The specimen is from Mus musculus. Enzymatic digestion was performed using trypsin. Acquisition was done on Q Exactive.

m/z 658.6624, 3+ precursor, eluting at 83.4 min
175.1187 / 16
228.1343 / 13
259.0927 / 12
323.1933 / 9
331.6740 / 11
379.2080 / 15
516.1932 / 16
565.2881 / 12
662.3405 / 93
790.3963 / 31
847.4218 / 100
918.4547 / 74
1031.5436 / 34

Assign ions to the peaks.
175.1187 [y1] | 228.1343 [int VQ] | 259.0927 [int EE] | 331.6740 [y5(2+)] | 379.2080 [y3] | 516.1932 [b5] | 565.2881 [y4] | 662.3405 [y5] | 790.3963 [y7] | 847.4218 [y8] | 918.4547 [y9] | 1031.5436 [y10]

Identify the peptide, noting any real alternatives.
GAEEEVQVTLAGGAPWGFR (confidence 99%)